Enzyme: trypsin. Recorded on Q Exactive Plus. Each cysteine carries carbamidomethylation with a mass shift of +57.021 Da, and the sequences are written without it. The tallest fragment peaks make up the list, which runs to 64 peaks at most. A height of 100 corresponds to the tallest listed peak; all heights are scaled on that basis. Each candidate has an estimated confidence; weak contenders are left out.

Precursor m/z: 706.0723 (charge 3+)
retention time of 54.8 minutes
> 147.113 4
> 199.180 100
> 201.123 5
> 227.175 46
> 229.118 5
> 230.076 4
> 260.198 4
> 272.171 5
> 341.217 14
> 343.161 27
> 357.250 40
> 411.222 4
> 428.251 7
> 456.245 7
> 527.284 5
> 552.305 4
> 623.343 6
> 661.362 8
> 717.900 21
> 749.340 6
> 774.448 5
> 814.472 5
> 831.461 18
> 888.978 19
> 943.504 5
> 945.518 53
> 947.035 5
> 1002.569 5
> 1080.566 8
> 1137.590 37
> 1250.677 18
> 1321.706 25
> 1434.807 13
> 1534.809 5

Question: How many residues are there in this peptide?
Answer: A total of 19 residues.

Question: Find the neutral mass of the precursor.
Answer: The neutral mass is 2115.195 Da, from (m/z − 1.00728) × 3.

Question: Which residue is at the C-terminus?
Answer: Lysine, written K.

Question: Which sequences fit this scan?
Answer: LILDNILAIGHENITEPLK (99%)

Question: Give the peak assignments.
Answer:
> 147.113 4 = y1
> 199.180 100 = a2
> 201.123 5 = int LD-CO
> 227.175 46 = b2
> 229.118 5 = int LD
> 230.076 4 = int DN
> 260.198 4 = y2
> 272.171 5 = none
> 341.217 14 = int NIL
> 343.161 27 = int LDN
> 357.250 40 = y3
> 411.222 4 = none
> 428.251 7 = none
> 456.245 7 = int ILDN
> 527.284 5 = none
> 552.305 4 = b5-NH3
> 623.343 6 = none
> 661.362 8 = y12++
> 717.900 21 = y13++
> 749.340 6 = none
> 774.448 5 = y14++
> 814.472 5 = y7
> 831.461 18 = y15++
> 888.978 19 = y16++
> 943.504 5 = y8
> 945.518 53 = y17++
> 947.035 5 = none
> 1002.569 5 = none
> 1080.566 8 = y9
> 1137.590 37 = y10
> 1250.677 18 = y11
> 1321.706 25 = y12
> 1434.807 13 = y13
> 1534.809 5 = none

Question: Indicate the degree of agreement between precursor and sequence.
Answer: Error +0.5 ppm vs. calculated m/z 706.0719.

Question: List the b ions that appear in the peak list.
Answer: b2.

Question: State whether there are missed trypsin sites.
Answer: Missed sites: 0.